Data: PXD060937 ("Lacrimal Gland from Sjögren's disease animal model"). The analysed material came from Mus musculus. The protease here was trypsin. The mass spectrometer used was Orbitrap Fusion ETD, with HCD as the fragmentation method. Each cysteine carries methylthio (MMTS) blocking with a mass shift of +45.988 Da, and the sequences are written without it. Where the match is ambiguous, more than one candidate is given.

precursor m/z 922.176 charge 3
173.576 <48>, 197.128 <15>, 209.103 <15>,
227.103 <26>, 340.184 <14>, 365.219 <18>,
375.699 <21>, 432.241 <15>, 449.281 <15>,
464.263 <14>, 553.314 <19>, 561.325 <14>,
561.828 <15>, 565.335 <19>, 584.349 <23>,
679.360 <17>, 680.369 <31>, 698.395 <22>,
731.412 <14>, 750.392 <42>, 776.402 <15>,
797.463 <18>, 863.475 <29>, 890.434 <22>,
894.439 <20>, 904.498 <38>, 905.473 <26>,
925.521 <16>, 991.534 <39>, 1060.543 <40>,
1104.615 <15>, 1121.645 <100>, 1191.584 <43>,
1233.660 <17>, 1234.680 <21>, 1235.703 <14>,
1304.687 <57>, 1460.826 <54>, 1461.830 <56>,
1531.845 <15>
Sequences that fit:
1) HAAALSQALQLEAPELPVQVNPSKPR	99%
Formula: C122H202N36O37 | Calculated mass: 2763.5032 Da | Matched intensity: 63% | Cleavages seen: 14 of 25 | Organism: Mus musculus | Neutral mass: 2763.506 Da
Annotated peaks:
internal PV: 197.13
b2: 209.10
internal PE: 227.10
b7(2+): 340.18
b8(2+): 375.70
b9(2+): 432.24
b5: 464.26
y10(2+): 561.33
y10(2+) iso1: 561.83
y5: 584.35
b7: 679.36
y6: 698.40
b8: 750.39
y7: 797.46
b9: 863.48
y8: 925.52
b10: 991.53
b11: 1104.62
y10: 1121.65
b12: 1233.66
y23-NH3(2+): 1234.68
b13: 1304.69
y13: 1460.83
y13 iso1: 1461.83